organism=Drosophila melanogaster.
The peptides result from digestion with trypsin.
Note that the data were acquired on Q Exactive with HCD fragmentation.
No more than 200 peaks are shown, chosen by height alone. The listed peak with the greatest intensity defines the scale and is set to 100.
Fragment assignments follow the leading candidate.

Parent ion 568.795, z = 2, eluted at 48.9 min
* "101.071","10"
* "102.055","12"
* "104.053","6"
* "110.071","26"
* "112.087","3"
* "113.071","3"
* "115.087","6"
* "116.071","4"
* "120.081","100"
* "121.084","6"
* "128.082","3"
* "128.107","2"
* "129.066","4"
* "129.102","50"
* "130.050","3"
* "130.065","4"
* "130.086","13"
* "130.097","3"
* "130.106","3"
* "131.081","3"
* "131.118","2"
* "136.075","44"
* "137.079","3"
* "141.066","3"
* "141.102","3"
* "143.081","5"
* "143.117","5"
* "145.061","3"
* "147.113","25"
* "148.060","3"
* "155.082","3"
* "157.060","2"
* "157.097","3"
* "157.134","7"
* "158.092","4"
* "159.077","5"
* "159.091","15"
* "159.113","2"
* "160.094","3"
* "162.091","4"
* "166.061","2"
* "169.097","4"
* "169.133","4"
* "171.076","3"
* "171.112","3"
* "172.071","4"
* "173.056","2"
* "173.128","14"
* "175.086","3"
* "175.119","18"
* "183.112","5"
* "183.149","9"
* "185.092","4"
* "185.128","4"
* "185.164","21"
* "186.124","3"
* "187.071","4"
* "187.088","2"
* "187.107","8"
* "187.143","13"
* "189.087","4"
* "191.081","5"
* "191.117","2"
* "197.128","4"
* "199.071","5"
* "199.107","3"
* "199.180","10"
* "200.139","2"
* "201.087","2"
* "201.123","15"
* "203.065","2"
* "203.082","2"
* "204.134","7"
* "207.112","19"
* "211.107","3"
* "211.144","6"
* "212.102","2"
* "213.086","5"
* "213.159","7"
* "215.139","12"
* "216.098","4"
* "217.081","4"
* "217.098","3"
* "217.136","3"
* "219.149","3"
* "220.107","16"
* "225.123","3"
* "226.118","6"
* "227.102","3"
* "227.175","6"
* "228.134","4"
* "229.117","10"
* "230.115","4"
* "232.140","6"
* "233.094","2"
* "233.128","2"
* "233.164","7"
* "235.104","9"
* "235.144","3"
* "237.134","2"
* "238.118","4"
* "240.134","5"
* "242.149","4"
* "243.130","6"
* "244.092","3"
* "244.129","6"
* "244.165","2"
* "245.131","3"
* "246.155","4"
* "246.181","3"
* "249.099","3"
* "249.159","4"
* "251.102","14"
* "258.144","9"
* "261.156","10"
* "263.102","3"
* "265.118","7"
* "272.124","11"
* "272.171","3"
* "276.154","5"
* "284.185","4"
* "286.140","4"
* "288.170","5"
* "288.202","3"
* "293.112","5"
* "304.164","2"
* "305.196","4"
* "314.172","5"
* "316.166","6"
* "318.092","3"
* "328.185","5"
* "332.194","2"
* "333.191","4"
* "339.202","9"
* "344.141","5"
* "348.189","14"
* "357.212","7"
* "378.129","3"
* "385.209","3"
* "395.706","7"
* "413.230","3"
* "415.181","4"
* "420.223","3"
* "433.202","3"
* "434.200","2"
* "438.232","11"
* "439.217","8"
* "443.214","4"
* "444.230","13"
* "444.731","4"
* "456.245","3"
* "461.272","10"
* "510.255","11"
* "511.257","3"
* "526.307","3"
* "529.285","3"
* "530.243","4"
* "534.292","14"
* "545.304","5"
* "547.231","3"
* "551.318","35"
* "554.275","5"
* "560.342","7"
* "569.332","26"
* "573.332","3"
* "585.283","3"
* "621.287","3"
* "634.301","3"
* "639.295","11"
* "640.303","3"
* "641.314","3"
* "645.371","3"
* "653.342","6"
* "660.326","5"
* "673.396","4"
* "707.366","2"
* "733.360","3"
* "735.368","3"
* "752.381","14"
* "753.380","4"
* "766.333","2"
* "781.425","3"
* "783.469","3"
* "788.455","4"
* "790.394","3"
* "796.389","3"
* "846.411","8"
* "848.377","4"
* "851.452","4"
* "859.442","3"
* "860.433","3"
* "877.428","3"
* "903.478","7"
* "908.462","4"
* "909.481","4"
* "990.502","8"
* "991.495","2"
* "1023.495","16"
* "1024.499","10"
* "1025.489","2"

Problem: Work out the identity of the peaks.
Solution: 147.113 (y1 +K), 276.154 (y2 +E), 439.217 (y3 +Y), 510.255 (y4 +A), 639.295 (y5 +E), 752.381 (y6 +I), 851.452 (y7 +V), 908.462 (y8 +G), 1023.495 (y9 +N(deam)), 229.117 (b2 +LN(deam)), 286.140 (b3 +G), 385.209 (b4 +V), 129.102 (y1-H2O), 130.086 (y1-NH3), 621.287 (y5-H2O), 211.107 (b2-H2O), 201.123 (a2), 258.144 (a3), 357.212 (a4), 102.055 (imm E), 136.075 (imm Y), 137.079 (imm Y isotope), 511.257 (y4 isotope), 640.303 (y5 isotope), 753.380 (y6 isotope), 1024.499 (y9 isotope)

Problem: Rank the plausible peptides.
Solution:
* LN(deam)GVIEAYEK: 99%

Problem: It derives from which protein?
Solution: Transforming acidic coiled-coil protein, isoform K (tacc, A0A0B4JD97), residues 1153 to 1162 (shared; other genes: 1).

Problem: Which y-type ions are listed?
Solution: y1, y2, y3, y4, y5, y6, y7, y8 and y9.

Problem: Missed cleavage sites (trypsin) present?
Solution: Zero missed sites.